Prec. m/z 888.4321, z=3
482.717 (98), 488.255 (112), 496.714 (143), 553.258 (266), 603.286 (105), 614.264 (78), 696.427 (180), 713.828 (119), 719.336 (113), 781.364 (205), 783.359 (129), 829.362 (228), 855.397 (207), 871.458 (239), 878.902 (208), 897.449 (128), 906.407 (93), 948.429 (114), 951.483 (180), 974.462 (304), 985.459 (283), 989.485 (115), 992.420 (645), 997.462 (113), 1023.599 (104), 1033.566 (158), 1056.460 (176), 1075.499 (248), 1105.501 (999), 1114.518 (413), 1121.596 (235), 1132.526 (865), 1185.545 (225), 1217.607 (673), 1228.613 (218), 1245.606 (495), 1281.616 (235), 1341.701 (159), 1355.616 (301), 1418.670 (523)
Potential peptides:
1) (pyro)-QHEHVSQYLLAELGTSGNLDGQQR | very likely
Formula: C113H175N35O40; Theoretical neutral mass: 2662.2736 Da; Error: +0.3 ppm; Bonds covered: 10 of 23; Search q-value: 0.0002; Source protein: Eukaryotic translation initiation factor 2 subunit beta (PPAR00522_LOCUS9872, A0A7S0V415); Precursor neutral mass: 2662.274 Da
Fragment ions:
482.717 98 unknown
488.255 112 y4
496.714 143 b8(2+)
553.258 266 b9(2+)
603.286 105 y5
614.264 78 b5
696.427 180 unknown
713.828 119 unknown
719.336 113 unknown
781.364 205 unknown
783.359 129 unknown
829.362 228 b7
855.397 207 unknown
871.458 239 unknown
878.902 208 unknown
897.449 128 unknown
906.407 93 unknown
948.429 114 unknown
951.483 180 unknown
974.462 304 y9
985.459 283 unknown
989.485 115 unknown
992.420 645 b8
997.462 113 unknown
1023.599 104 unknown
1033.566 158 unknown
1056.460 176 unknown
1075.499 248 y10
1105.501 999 b9
1114.518 413 y11-18
1121.596 235 unknown
1132.526 865 y11
1185.545 225 unknown
1217.607 673 unknown
1228.613 218 y12-17
1245.606 495 y12
1281.616 235 unknown
1341.701 159 unknown
1355.616 301 unknown
1418.670 523 b12

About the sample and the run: Organism of origin: Polytomella sp. SAG 198.80. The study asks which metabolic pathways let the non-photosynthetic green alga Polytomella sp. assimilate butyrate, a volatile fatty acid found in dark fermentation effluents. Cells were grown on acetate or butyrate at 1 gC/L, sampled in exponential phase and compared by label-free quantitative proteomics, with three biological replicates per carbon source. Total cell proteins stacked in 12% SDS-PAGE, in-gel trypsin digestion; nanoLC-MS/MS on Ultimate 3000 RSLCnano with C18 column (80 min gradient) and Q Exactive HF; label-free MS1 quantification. Sample details: strain: SAG 198.80; material: cells; medium: HBP medium with butyrate (1 gC/L); time: exponential growth phase. The sample was digested using trypsin. Source instrument: Q Exactive HF.